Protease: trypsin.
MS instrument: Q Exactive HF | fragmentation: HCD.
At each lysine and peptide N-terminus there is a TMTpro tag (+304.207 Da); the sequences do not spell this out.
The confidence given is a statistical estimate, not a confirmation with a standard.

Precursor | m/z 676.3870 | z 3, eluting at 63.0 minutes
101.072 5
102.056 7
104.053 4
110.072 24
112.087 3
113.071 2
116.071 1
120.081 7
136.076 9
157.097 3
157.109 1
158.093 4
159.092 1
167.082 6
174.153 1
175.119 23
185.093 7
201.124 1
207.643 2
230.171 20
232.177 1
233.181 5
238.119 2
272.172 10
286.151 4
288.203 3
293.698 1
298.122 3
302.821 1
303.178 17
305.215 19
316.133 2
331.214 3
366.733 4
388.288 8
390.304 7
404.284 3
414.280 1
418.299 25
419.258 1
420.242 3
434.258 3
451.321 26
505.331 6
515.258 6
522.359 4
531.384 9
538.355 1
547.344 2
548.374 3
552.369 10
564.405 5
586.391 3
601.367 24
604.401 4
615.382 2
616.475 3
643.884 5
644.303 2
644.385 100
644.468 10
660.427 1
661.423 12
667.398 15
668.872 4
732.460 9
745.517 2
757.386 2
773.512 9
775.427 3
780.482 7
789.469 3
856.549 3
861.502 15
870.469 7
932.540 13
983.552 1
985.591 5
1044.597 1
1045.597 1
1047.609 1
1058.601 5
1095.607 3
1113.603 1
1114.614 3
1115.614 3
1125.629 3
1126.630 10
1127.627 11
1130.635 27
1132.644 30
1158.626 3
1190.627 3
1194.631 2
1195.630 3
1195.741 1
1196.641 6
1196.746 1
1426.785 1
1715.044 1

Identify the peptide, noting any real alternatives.
ISVGAEAPSMIDTK - very strong

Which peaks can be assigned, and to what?
451.321 y1
552.369 y2
667.398 y3
780.482 y4
1095.607 y7
418.299 b1
505.331 b2
604.401 b3
661.423 b4
732.460 b5
861.502 b6
932.540 b7
586.391 b3-18
390.304 a1
298.122 internal PSM-18
316.133 internal PSM
102.056 immonium E
104.053 immonium M
305.215 cleaved tag

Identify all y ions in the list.
y1, y2, y3, y4 and y7.

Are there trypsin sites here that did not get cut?
No missed cleavages.

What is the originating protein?
5-oxoprolinase (Oplah, Q8K010), residues 719 to 732.